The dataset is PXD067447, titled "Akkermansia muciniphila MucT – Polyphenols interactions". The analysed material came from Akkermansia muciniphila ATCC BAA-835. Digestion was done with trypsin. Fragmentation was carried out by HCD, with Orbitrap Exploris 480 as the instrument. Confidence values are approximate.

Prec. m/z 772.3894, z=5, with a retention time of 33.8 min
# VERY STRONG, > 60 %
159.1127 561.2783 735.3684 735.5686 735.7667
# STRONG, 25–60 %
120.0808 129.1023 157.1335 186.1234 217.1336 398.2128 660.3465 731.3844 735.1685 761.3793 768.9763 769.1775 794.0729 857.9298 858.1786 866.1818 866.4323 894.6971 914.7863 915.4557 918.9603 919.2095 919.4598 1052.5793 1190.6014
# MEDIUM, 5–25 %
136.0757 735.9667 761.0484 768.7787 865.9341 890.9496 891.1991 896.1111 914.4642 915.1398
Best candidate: SVPFGDELKAQPQGGGVTLREADGGVVFDAEAVYGKGH
Posterior probability: 0.60
Runners-up: none of these (prob. 0.40)
Fragment matches:
immonium F 120.0808
immonium Y 136.0757
a2 159.1127
y4 398.2128
y5 561.2783
y6 660.3465
y7 731.3844
y36^5 735.1685
y36^5 M+1 735.3684
y36^5 M+2 735.5686
y36^5 M+3 735.7667
prec-H2O^5 768.7787
prec-NH3^5 768.9763
prec-NH3^5 M+1 769.1775
y27^3 896.1111